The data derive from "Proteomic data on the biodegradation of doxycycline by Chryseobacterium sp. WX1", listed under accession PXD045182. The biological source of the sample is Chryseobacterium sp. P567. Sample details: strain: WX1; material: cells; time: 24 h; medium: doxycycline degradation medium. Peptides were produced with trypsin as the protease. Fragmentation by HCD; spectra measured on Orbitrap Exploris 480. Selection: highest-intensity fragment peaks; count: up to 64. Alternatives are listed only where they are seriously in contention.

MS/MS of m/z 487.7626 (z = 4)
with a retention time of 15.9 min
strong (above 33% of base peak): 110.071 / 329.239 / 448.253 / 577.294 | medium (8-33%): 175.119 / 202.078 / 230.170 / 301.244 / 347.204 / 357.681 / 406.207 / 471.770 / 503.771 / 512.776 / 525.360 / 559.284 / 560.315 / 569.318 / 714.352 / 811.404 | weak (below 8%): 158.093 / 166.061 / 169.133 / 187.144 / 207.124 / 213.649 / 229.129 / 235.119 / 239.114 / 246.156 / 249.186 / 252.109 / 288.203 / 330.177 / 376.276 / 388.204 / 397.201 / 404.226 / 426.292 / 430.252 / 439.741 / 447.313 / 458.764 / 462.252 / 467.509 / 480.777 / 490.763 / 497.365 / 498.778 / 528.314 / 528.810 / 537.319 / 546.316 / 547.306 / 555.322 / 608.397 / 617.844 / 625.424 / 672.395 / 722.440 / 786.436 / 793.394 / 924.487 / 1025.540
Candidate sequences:
  (+229.16)-VPVM(+15.99)NHTIPHQ(+0.98)TTAR (confidence 99%)
Calculated mass: 1947.0199 Da; Error: +0.7 ppm; Intensity explained: 81%; Cleavages seen: 14 of 14; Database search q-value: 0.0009; Observed mass: 1947.021 Da
Assignments:
175.12	y1+
246.16	y2+
347.20	y3+
448.25	y4+
577.29	y5+
714.35	y6+
357.68	y6++
811.40	y7+
406.21	y7++
924.49	y8+
1025.54	y9+
388.20	y10+++
329.24	b1+
426.29	b2+
525.36	b3+
672.40	b4+
786.44	b5+
462.25	b6++
512.78	b7++
569.32	b8++
617.84	b9++
158.09	y1-NH3+
229.13	y2-NH3+
330.18	y3-NH3+
559.28	y5-H2O+
793.39	y7-H2O+
397.20	y7-H2O++
608.40	b4-CH4SO+
722.44	b5-CH4SO+
503.77	b7-H2O++
560.32	b8-H2O++
301.24	a1+
497.37	a3+
207.12	int. PH-CO
235.12	int. PH
239.11	int. HT
252.11	int. NH
110.07	immonium H
230.17	whole tag